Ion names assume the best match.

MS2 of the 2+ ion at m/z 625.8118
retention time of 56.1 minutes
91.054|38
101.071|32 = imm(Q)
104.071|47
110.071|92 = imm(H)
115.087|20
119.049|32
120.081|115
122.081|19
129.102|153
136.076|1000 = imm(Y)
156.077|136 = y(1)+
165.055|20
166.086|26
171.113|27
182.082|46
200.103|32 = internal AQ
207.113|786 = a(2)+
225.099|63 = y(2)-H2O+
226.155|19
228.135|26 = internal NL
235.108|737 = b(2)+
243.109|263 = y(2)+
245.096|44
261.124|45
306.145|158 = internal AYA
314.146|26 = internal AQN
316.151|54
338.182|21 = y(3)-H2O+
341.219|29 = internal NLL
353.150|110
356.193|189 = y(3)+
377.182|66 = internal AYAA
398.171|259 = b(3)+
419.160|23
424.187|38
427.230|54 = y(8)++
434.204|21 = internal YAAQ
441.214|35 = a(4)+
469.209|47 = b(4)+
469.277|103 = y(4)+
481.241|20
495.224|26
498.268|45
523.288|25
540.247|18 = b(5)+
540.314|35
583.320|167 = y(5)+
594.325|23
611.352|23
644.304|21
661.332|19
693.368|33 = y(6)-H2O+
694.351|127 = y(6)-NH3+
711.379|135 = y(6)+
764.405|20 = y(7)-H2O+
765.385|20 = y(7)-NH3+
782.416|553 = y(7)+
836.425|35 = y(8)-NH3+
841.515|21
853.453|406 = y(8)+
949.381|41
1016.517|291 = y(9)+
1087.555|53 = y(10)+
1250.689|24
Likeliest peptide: YAYAAQNLLSH
Confidence: very strong
Mods: none
Calculated mass: 1249.6091 Da
Cleavages seen: 10 of 10
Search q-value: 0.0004
Protein: Cyclin-T1 (CCNT1, O60563)
Taxon: Homo sapiens
Measured neutral mass: 1249.609 Da

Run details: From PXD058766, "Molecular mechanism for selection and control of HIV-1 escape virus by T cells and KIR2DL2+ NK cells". The study covers Homo sapiens and Human immunodeficiency virus 1. Recorded for this sample: strain: CD4.221-C*12:02; material: B lymphoblastoid cells; treatment: HIV-1 NL4-3 PolV472A infection; genotype: virus Pol V472A mutant; time: 3 days post infection; extract: HLA class I peptides (W6/32 immunoprecipitation); fraction: even fraction pool. Note that the peptides were measured with no protease digestion. Instrument = Q Exactive HF.